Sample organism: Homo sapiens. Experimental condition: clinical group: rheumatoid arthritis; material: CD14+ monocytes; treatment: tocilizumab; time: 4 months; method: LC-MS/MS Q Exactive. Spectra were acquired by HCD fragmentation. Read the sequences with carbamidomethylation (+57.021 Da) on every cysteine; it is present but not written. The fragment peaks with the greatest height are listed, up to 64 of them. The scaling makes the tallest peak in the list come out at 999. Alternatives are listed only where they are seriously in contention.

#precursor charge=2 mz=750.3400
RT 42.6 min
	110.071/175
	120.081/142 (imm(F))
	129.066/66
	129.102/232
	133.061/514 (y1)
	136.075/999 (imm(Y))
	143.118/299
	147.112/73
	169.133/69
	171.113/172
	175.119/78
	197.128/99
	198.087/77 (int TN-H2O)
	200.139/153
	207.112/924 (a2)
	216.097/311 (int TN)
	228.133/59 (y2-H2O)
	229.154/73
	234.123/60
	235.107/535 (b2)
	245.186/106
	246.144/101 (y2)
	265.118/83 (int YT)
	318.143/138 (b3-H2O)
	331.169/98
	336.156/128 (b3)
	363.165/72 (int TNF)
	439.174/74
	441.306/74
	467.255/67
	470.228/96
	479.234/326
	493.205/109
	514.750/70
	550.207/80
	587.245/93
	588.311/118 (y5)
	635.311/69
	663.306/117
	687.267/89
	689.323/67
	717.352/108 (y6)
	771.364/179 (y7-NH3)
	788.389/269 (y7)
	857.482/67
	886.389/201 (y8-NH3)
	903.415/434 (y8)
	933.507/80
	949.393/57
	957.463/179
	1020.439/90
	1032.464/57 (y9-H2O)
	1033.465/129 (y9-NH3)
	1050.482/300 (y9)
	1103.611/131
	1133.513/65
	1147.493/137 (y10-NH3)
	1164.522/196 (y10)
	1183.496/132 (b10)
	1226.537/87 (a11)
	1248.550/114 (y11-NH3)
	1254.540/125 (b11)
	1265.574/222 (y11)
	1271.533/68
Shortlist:
- AYTNFDAERDALN | 0.99
Elemental formula: C64H94N18O24; Theoretical neutral mass: 1498.6688 Da